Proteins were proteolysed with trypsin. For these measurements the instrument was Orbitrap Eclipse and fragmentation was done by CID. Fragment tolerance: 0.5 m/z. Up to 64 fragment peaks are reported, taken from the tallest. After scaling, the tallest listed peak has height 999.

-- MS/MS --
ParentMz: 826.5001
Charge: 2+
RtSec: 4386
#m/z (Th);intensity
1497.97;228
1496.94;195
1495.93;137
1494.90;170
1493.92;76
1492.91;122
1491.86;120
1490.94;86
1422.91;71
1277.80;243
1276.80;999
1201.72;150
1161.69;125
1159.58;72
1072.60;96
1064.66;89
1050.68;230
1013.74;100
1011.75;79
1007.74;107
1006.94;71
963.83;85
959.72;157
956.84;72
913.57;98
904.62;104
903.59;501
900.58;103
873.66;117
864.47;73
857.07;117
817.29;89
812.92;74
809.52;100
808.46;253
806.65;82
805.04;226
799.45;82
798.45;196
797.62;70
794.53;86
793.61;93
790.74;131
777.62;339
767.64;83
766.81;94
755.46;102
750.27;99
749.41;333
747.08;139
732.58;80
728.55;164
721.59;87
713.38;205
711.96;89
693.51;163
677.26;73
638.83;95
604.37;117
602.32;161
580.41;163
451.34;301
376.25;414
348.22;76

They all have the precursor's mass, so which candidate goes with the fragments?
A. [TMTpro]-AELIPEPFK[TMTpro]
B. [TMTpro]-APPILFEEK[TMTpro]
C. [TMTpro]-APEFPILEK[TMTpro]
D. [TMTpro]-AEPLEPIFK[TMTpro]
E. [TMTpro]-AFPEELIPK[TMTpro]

Option C: [TMTpro]-APEFPILEK[TMTpro]. The b and y ions that match come to 5 for A, 7 for B, 14 for C, 9 for D and 7 for E.

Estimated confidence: 99%
Matched peaks: 451.34: y1, 580.41: y2, 693.51: y3, 806.65: y4, 903.59: y5, 1050.68: y6, 1276.80: y8, 638.83: y8^2+, 376.25: b1, 602.32: b3, 749.41: b4, 959.72: b6, 1072.60: b7, 1201.72: b8, 1161.69: y7-H2O, 348.22: a1, 750.27: b4 M+1, 904.62: y5 M+1, 1277.80: y8 M+1